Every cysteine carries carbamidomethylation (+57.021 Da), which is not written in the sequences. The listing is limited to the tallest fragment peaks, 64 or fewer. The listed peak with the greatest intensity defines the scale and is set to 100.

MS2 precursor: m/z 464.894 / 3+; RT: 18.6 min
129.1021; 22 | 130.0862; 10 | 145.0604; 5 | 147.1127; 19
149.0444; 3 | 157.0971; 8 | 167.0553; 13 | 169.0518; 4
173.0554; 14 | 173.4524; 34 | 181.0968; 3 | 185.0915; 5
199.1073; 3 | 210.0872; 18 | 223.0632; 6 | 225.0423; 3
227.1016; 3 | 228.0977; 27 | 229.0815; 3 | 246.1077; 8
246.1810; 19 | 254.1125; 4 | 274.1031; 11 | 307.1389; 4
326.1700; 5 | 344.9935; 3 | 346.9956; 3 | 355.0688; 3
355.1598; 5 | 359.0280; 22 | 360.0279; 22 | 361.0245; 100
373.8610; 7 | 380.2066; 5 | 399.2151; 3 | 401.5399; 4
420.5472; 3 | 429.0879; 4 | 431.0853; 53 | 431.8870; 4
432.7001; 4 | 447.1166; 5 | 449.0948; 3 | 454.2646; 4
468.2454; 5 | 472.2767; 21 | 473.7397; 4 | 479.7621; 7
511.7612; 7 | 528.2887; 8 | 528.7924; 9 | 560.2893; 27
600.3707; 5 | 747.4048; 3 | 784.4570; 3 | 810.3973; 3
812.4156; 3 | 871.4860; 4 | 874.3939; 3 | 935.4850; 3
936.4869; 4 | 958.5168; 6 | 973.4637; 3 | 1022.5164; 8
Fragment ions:
- y1-H2O, 129.10
- y1-NH3, 130.09
- a2, 145.06
- y1, 147.11
- b2, 173.06
- a3, 246.11
- y2, 246.18
- b3, 274.10
- int. PEV, 326.17
- y10^3, 373.86
- y4-H2O, 454.26
- y8^2, 468.25
- y4, 472.28
- y9-CH4SO^2, 479.76
- y9^2, 511.76
- y10-CH4SO^2, 528.29
- y10-CH4SO^2 13C, 528.79
- y10^2, 560.29
- y5, 600.37
- y6, 747.40
- y7-CH4SO, 784.46
- y8-CH4SO, 871.49
- y8, 935.49
- y8 13C, 936.49
- y9-CH4SO, 958.52
- y9, 1022.52
Call: DGTPSSTM[+15.9949]KPEVK
Estimated confidence: 0.99
Runners-up: none close
Modified residues: oxidation on M8; Theoretical neutral mass: 1391.6602 Da; Matched intensity: 38%; Cleavages seen: 9 of 12; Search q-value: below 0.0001; Protein's organism: Sulfurospirillum multivorans; Neutral mass: 1391.660 Da

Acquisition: The study's record names Sulfurospirillum multivorans and Sulfurospirillum cavolei NBRC 109482. Conditions of this sample: material: cells; extract: crude extract, short SDS gel cleanup. Digestion: trypsin. Acquisition details: instrument Orbitrap Fusion, fragmentation HCD.